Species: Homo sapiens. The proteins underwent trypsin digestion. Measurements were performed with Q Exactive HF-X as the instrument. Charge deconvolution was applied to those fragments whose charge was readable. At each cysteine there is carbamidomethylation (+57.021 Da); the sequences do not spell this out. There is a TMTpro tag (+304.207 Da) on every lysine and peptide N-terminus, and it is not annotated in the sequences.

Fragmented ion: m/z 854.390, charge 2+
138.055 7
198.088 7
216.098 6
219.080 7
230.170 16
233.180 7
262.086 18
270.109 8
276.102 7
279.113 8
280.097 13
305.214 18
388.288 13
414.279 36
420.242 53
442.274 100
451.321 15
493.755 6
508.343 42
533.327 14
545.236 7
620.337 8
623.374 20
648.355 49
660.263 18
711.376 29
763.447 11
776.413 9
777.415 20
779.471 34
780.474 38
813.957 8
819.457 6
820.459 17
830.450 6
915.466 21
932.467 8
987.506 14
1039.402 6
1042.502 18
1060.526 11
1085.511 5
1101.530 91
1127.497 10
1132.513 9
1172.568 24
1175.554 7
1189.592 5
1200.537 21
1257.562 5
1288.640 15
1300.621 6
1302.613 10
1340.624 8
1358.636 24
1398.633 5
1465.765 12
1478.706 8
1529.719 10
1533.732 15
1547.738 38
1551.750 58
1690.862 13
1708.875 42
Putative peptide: HPGDFGADAQGAM[+15.9949]N [99%]
Modified residues: oxidation on M13
Monoisotopic mass: 1706.7643 Da
Intensity explained: 33%
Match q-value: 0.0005
Precursor neutral mass: 1706.765 Da
Peptide ends: one end was not made by the enzyme
Order not fixed by the main ion series: P2-D4, F5-G6, G11-A12, M13-N14
Fragment ions:
- y2-64, 216.098
- y2-18, 262.086
- int(PGD), 270.109
- int(GAM[+15.9949]), 276.102
- y2, 280.097
- cleaved tag, 305.214
- a1, 414.279
- b1, 442.274
- b7^2, 493.755
- int(PGDFGA), 545.236
- b4, 711.376
- b6, 915.466
- b8, 1101.530
- b9, 1172.568
- b10, 1300.621
- b11-17, 1340.624